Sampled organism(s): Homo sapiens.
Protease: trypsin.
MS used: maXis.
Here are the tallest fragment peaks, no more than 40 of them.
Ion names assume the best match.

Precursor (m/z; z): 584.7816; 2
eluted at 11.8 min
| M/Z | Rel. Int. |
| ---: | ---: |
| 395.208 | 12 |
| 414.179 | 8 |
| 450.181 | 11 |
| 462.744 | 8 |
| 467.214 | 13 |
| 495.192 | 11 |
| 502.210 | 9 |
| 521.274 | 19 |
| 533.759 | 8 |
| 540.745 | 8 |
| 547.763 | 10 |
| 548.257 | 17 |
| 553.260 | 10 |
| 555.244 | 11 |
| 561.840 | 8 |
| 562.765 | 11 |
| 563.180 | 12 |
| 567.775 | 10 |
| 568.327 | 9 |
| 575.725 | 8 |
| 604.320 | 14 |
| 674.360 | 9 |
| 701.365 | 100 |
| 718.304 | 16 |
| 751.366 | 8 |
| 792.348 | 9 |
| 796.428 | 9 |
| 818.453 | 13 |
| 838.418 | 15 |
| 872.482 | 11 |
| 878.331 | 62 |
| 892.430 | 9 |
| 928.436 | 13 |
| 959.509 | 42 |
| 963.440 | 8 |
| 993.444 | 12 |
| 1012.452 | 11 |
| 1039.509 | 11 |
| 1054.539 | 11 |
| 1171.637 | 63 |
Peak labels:
604.32,y5
701.37,y6
838.42,y7
450.18,b3-H2O
Proposed sequence: [Carbamidomethyl]-WSHPPSC[Carbamidomethyl]IK (confidence 35%) or something unlisted (confidence 65%)
Observed mass: 1167.549 Da